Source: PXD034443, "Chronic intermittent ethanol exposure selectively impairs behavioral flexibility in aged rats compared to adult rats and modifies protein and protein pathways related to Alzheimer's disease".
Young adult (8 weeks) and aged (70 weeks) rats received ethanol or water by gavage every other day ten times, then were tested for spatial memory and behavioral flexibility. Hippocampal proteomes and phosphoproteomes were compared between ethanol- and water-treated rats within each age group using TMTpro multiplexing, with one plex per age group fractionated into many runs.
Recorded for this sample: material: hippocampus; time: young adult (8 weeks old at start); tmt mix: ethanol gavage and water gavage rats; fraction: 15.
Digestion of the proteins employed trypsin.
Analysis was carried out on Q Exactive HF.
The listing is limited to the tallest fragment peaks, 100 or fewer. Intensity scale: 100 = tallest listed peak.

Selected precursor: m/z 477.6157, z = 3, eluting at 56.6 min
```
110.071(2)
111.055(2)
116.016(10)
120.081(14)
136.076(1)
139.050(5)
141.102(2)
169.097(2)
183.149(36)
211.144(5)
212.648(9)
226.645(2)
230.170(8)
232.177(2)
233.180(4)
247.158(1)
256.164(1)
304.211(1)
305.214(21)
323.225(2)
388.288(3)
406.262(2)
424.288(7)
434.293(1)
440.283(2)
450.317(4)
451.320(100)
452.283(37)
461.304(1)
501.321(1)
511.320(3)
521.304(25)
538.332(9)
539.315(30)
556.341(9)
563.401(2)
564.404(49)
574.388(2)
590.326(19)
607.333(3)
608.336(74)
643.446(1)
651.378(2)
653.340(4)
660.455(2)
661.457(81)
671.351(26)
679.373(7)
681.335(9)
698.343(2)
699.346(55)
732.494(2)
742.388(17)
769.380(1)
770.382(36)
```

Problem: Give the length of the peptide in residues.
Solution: Length: 7 residues.

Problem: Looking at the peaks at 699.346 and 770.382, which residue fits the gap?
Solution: With a residue mass of 71.037, alanine (A) matches the gap of 71.036.

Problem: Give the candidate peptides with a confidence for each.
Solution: (+304.21)-FSC(+57.02)APIK(+304.21)
Probability correct: 90%
Other possibilities: (+304.21)-FSC(+57.02)APLK(+304.21), 10%
These differ only by I and L, which have the same mass.

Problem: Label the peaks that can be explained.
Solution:
120.081  immonium F
141.102  internal-AP-CO
169.097  internal-AP
183.149  internal-PI-CO
211.144  internal-PI
305.214  tag ion
424.288  a1
434.293  y1-NH3
451.320  y1
452.283  b1
511.320  a2
521.304  b2-H2O
539.315  b2
564.404  y2
643.446  y3-H2O
661.457  y3
671.351  a3
681.335  b3-H2O
699.346  b3
732.494  y4
742.388  a4
770.382  b4

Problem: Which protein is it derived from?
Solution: Neurabin-1 (Ppp1r9a, O35867), residues 460 to 466 (other genes whose proteins hold it: 1).

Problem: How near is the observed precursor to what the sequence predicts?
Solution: The m/z should be 477.6156 in theory, so the error is +0.3 ppm.

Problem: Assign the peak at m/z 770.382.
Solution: The signal at m/z 770.382 is annotated b4: the first 4 residues (FSCA), charge 1+.

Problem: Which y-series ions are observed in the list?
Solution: y1, y2, y3 and y4.